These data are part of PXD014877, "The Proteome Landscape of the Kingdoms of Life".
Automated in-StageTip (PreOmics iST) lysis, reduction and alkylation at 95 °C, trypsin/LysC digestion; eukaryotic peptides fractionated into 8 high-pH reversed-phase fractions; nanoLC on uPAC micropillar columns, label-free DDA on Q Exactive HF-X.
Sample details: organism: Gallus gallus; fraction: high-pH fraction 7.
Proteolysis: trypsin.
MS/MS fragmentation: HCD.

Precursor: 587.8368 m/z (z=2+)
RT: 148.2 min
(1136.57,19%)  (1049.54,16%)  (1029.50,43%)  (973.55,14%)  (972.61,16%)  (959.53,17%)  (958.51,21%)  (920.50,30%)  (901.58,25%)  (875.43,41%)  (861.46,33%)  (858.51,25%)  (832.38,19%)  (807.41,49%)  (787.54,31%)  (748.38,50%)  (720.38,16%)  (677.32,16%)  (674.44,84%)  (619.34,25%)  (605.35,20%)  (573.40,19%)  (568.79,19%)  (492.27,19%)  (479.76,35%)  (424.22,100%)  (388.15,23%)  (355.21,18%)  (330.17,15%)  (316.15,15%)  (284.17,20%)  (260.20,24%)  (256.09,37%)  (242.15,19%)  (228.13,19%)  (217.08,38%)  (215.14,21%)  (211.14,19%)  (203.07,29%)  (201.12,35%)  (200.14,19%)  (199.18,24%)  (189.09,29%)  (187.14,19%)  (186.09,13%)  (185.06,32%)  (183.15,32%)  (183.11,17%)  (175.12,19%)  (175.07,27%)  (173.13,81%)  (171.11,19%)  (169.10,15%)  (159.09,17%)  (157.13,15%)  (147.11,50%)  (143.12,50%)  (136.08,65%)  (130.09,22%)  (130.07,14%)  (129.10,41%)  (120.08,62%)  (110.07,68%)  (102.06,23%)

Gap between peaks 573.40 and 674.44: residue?
Subtraction gives 101.04, which matches the residue mass of threonine (T) (101.05).

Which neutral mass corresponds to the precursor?
By the relation M = (m/z − 1.00728) × 2, M is 1173.659 Da.

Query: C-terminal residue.
Lysine (K).

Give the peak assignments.
147.11 = y(1) +K; 260.20 = y(2) +L; 573.40 = y(5) +SIL; 674.44 = y(6) +T; 972.61 = y(9) +ANI; 203.07 = b(2) +DS; 388.15 = b(4) +AN; 129.10 = y(1)-H2O; 130.09 = y(1)-NH3; 185.06 = b(2)-H2O; 256.09 = b(3)-H2O; 175.07 = a(2)

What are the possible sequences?
DSANITSILLK 0.99

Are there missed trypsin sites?
No missed cleavages.

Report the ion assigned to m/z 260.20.
mz=260.20; ion=y(2); description=the last 2 residues (LK), charge 1+

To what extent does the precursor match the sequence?
From the calculated m/z, 587.8375, an error of -1.2 ppm follows.

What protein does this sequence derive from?
E3 ubiquitin-protein ligase HACE1 (HACE1, E1C656, Gallus gallus), residues 416 to 426.